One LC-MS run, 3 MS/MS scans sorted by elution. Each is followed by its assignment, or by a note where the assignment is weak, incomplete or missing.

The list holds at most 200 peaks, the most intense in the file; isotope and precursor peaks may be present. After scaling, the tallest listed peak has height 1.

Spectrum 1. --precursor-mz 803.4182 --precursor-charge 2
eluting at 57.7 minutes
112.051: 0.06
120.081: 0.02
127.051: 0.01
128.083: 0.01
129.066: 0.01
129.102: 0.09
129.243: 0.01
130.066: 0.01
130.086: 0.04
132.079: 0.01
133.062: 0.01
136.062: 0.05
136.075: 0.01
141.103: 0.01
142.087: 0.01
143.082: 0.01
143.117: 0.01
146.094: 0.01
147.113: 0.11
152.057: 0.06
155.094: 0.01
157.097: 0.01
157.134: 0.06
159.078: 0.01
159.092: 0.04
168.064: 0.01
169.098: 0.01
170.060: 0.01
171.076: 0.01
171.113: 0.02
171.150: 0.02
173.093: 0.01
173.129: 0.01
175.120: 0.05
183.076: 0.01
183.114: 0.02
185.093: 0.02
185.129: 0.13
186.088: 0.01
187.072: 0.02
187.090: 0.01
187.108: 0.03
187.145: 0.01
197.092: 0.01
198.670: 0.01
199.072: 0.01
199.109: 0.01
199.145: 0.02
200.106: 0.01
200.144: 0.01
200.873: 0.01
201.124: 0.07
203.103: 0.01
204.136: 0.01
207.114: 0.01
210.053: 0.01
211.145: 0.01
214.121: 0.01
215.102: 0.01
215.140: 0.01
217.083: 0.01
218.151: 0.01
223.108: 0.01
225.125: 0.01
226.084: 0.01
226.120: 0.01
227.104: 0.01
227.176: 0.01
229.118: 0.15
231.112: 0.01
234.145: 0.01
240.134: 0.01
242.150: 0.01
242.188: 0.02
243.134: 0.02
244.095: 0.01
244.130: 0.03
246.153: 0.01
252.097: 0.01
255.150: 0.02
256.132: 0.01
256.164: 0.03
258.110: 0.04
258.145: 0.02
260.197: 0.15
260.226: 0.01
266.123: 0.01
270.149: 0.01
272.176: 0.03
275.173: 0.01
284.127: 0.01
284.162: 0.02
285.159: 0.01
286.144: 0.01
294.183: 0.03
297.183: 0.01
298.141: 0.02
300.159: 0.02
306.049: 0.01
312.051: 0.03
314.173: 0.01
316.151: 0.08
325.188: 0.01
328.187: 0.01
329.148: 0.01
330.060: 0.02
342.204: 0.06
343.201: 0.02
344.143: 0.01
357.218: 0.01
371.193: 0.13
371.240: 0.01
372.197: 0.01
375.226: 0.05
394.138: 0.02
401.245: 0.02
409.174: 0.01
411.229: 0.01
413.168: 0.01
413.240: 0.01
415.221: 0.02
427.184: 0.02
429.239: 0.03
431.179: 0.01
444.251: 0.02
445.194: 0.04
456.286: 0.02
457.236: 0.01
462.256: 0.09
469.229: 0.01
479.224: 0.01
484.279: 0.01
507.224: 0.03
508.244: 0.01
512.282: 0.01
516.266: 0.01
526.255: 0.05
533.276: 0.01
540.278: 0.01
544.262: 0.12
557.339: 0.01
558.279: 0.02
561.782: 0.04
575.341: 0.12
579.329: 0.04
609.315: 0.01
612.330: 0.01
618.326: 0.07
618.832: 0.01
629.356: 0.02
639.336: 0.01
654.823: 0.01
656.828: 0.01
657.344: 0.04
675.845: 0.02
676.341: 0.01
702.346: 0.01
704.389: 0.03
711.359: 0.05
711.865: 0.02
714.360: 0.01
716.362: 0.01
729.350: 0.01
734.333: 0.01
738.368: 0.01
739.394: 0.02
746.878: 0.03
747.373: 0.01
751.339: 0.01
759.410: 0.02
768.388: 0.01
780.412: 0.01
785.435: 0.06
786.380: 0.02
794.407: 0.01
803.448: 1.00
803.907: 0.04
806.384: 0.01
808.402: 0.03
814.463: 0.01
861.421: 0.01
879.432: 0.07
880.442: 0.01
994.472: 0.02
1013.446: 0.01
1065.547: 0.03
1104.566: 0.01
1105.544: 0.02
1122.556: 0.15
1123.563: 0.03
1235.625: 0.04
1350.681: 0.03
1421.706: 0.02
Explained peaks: 147.113 -> y1; 294.183 -> y2; 579.329 -> y4; 808.402 -> y6; 879.432 -> y7; 1065.547 -> y8; 533.276 -> y8++; 1122.556 -> y9; 561.782 -> y9++; 1235.625 -> y10; 618.326 -> y10++; 1350.681 -> y11; 675.845 -> y11++; 1421.706 -> y12; 711.359 -> y12++; 746.878 -> y13++; 185.129 -> b2; 256.164 -> b3; 371.193 -> b4; 484.279 -> b5; 656.828 -> b12++; 129.102 -> y1-H2O; 130.086 -> y1-NH3; 861.421 -> y7-H2O; 1104.566 -> y9-H2O; 1105.544 -> y9-NH3; 609.315 -> y10-H2O++; 702.346 -> y12-H2O++; 738.368 -> y13-NH3++; 157.134 -> a2; 343.201 -> a4; 456.286 -> a5; 794.407 -> precursor-H2O++; 258.110 -> AAD internal; 286.144 -> DIG internal; 300.159 -> ADI internal; 120.081 -> immonium F; 372.197 -> b4 13C; 618.832 -> y10++ 13C; 676.341 -> y11++ 13C; 711.865 -> y12++ 13C; 747.373 -> y13++ 13C; 880.442 -> y7 13C; 1123.563 -> y9 13C
Peptide candidates:
1. LAADIGK[+58.0055]ANDREFK, moderate

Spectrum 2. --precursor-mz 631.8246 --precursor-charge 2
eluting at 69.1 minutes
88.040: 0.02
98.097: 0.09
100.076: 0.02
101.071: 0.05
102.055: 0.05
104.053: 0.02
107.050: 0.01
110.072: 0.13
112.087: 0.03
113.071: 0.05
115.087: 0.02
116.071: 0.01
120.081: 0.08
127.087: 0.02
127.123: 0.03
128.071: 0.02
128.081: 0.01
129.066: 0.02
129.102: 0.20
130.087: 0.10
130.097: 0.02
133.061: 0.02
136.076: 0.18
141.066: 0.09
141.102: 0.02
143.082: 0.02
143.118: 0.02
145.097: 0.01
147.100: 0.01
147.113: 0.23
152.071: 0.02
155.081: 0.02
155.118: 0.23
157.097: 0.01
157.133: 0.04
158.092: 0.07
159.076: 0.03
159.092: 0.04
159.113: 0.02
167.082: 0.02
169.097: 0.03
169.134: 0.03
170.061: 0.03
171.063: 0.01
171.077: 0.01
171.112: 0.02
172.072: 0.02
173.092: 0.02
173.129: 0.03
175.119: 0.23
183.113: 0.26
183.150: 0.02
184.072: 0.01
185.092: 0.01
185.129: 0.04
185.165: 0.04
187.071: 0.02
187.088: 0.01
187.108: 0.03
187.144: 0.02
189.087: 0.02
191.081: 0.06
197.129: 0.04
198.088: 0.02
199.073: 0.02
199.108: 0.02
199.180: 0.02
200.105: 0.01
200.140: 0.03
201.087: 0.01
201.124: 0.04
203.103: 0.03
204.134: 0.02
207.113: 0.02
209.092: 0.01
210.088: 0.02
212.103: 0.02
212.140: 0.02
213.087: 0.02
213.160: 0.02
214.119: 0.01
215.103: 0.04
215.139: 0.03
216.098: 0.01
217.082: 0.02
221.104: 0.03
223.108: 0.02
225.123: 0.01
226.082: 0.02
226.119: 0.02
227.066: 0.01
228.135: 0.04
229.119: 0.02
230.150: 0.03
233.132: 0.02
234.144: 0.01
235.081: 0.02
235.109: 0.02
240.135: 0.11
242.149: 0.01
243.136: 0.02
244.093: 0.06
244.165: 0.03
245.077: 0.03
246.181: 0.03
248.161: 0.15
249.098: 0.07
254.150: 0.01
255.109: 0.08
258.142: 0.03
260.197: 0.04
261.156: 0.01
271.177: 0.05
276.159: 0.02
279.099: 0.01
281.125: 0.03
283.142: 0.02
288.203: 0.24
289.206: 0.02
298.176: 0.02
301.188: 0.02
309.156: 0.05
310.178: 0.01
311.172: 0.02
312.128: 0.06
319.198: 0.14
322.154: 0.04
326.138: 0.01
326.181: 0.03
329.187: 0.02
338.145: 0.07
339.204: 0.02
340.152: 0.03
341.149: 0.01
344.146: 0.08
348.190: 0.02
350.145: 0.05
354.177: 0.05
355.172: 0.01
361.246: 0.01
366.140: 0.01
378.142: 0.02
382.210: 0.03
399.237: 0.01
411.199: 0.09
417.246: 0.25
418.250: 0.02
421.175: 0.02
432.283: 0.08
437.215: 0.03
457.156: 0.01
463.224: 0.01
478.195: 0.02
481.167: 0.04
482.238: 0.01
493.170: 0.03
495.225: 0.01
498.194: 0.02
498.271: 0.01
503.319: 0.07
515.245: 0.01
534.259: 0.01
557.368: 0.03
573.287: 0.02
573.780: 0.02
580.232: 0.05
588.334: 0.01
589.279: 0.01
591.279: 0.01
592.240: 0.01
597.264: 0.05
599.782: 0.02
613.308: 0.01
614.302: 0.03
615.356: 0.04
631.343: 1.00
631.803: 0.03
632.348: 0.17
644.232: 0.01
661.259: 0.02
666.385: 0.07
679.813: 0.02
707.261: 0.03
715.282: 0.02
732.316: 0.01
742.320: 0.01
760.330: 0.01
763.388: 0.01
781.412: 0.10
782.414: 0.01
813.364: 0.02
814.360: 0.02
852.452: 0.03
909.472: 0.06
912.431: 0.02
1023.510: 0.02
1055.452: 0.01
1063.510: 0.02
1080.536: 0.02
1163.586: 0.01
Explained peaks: 147.113 -> y1; 248.161 -> y2; 319.198 -> y3; 432.283 -> y4; 503.319 -> y5; 666.385 -> y6; 781.412 -> y7; 852.452 -> y8; 909.472 -> y9; 1023.510 -> y10; 1080.536 -> y11; 183.113 -> b2; 240.135 -> b3; 354.177 -> b4; 411.199 -> b5; 482.238 -> b6; 597.264 -> b7; 760.330 -> b8; 129.102 -> y1-H2O; 130.087 -> y1-NH3; 230.150 -> y2-H2O; 301.188 -> y3-H2O; 1063.510 -> y11-NH3; 580.232 -> b7-NH3; 742.320 -> b8-H2O; 98.097 -> a1; 155.118 -> a2; 212.140 -> a3; 326.181 -> a4; 244.093 -> GAD internal; 348.190 -> YAL internal; 421.175 -> ADYA internal; 88.040 -> immonium D; 136.076 -> immonium Y; 782.414 -> y7 13C
Peptide candidates:
1. [+26.0157]-VGGNGADYALATK, strong
Mass error: +3.5 ppm

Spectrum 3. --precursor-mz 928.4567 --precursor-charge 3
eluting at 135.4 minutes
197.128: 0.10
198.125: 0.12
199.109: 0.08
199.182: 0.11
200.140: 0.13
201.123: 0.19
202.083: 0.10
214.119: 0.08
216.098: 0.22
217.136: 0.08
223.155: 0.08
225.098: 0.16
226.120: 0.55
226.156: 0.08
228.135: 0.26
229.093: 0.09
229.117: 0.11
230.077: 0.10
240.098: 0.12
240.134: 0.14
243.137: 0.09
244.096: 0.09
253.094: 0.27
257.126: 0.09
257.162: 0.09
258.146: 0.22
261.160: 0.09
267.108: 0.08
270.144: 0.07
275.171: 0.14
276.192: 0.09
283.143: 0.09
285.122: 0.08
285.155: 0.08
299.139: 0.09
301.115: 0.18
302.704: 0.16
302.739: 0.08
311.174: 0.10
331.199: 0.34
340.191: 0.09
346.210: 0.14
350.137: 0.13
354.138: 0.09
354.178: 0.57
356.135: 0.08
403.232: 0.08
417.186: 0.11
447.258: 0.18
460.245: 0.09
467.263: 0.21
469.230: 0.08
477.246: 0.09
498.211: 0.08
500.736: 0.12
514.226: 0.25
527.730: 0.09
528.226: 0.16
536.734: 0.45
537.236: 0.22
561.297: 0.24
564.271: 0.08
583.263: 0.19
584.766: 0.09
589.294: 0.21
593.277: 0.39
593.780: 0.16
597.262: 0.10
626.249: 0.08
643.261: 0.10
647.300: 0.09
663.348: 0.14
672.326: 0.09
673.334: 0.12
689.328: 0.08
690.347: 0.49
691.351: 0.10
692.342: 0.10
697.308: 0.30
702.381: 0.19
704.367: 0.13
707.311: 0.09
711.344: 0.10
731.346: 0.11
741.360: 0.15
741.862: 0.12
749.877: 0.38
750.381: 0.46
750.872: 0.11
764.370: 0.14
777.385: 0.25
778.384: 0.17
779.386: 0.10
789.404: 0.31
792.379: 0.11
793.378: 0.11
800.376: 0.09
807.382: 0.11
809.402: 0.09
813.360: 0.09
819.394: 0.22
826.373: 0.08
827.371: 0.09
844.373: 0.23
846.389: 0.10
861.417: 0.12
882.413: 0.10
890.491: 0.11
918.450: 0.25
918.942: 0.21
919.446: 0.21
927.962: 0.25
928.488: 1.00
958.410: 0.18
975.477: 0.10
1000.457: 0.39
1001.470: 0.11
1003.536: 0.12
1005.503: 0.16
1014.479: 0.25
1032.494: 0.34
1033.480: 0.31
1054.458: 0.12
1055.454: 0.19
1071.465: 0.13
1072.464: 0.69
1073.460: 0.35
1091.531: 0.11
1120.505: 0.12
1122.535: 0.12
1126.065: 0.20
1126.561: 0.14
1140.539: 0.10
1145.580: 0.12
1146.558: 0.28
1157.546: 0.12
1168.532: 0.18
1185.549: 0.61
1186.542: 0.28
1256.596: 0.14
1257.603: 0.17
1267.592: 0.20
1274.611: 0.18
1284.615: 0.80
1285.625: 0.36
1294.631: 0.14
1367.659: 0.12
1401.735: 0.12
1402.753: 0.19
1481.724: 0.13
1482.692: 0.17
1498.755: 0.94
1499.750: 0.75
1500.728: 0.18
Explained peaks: 275.171 -> y2; 346.210 -> y3; 447.258 -> y4; 561.297 -> y5; 690.347 -> y6; 789.404 -> y7; 918.450 -> y8; 1032.494 -> y9; 1145.580 -> y10; 1498.755 -> y13; 749.877 -> y13++; 225.098 -> b2; 356.135 -> b3; 583.263 -> b5; 697.308 -> b6; 844.373 -> b7; 958.410 -> b8; 1072.464 -> b9; 536.734 -> b9++; 1185.549 -> b10; 593.277 -> b10++; 1284.615 -> b11; 819.394 -> b14++; 257.162 -> y2-H2O; 258.146 -> y2-NH3; 672.326 -> y6-H2O; 1014.479 -> y9-H2O; 1256.596 -> y11-NH3; 692.342 -> y12-H2O++; 1481.724 -> y13-NH3; 741.360 -> y13-NH3++; 826.373 -> b7-H2O; 1054.458 -> b9-H2O; 527.730 -> b9-H2O++; 528.226 -> b9-NH3++; 1168.532 -> b10-NH3; 584.766 -> b10-NH3++; 1267.592 -> b11-NH3; 1157.546 -> a10; 197.128 -> VP internal; 198.125 -> PQ-CO internal; 200.140 -> LN-CO internal; 201.123 -> EV-CO internal; 216.098 -> NT internal; 226.120 -> PQ internal; 228.135 -> LN internal; 229.093 -> NN internal; 229.117 -> EV internal; 257.126 -> QQ internal; 354.178 -> PQQ internal; 467.263 -> PQQL internal; 537.236 -> b9++ 13C; 593.780 -> b10++ 13C; 673.334 -> y6-H2O 13C; 691.351 -> y6 13C; 741.862 -> y13-NH3++ 13C; 750.381 -> y13++ 13C; 827.371 -> b7-H2O 13C; 919.446 -> y8 13C; 1055.454 -> b9-H2O 13C; 1073.460 -> b9 13C; 1186.542 -> b10 13C; 1257.603 -> y11-NH3 13C; 1285.625 -> b11 13C; 1499.750 -> y13 13C
Peptide candidates:
1. HSMLNNFNNIVPQQLNEVENTAQK with an M+1 precursor, strong

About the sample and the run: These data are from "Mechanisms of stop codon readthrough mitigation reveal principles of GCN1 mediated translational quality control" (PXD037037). Species listed for the study: Caenorhabditis elegans and Homo sapiens. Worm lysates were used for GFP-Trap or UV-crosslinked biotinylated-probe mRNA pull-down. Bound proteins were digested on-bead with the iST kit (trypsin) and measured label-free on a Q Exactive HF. Proteins were cut into peptides with trypsin. How were the spectra acquired? On Q Exactive HF, using HCD.